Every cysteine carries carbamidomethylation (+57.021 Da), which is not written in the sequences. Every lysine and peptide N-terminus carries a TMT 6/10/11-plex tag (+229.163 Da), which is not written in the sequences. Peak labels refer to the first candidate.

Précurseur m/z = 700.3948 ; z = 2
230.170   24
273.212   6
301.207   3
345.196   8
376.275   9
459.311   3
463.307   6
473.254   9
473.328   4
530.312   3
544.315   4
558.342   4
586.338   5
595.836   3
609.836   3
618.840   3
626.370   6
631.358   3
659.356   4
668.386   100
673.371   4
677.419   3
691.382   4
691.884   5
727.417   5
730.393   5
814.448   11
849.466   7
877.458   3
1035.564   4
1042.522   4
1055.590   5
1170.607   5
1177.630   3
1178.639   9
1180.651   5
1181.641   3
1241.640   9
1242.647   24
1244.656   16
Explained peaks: 230.170: whole tag, 814.448: y_5, 473.254: b_2, 376.275: y_1, 345.196: b_1, 463.307: y_2, 626.370: y_3, 586.338: b_3, 691.884: precursor-17^2, 1055.590: y_7, 727.417: y_4, 691.382: precursor-18^2, 673.371: b_4, 558.342: a_3
Putative peptide: DQLSTYSK
Posterior probability: 0.99
Lower-ranked matches: none
Modified residues: only the fixed ones
Mass error: -0.7 ppm
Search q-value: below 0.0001
Probably co-isolated: ATQEAFM[Oxidation]K (2+, m/z 700.39): 530.312: b_3, 659.356: b_4, 730.393: b_5, 877.458: b_6

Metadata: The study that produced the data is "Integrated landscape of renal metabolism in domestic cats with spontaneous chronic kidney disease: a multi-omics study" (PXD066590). The sample was prepared from Felis catus. Sample details: material: kidney cortex. Digestion enzyme: trypsin. The peptides were measured on Orbitrap Fusion Lumos.